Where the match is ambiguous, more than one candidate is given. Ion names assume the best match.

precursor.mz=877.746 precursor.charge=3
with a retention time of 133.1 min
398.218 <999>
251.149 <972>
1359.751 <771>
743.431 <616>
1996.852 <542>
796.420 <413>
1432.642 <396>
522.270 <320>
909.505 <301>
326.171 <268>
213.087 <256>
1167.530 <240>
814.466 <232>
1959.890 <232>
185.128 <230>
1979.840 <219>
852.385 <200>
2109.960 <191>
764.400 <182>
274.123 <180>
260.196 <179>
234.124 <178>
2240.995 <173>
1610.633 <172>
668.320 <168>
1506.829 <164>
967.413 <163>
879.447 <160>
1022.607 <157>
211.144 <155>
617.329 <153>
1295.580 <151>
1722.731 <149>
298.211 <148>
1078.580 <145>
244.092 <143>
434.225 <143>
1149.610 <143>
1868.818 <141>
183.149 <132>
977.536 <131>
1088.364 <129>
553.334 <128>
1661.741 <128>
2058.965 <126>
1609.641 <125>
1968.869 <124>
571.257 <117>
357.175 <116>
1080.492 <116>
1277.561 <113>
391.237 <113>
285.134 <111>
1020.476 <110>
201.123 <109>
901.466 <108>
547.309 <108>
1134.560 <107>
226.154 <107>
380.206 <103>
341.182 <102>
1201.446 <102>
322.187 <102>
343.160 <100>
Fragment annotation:
260.196,y2 +LK
391.237,y3 +M
522.270,y4 +M
764.400,y6 +EI
901.466,y7 +H
1609.641,y12
1722.731,y13 +I
226.154,b2 +KP
341.182,b3 +D
553.334,b5 +IV
796.420,b7 +NE
909.505,b8 +I
1022.607,b9 +I
1996.852,b16
2109.960,b17 +I
2240.995,b18 +M
1080.492,y17-H2O^2
1979.840,b16-NH3
1968.869,a16
326.171,int(PDI)
343.160,int(VNE)
357.175,int(NEI)
1610.633,y12 isotope
Peptide: KPDIVNEIIC(cam)C(cam)C(cam)NNHEIMMLK, very high
Modifications: carbamidomethylation on C10, carbamidomethylation on C11 and carbamidomethylation on C12
Formula: C109H183N31O34S5
Calculated mass: 2630.2147 Da
Explained intensity: 32%
Precursor neutral mass: 2630.216 Da
Order taken from the database: K1-P2, I4-V5, N6-E7, C10-N14, L20-K21

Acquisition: Source species: Schistosoma mansoni. Conditions of this sample: material: male head; time: adult, 45 days after mouse infection; sex: male. Digestion of the proteins employed trypsin.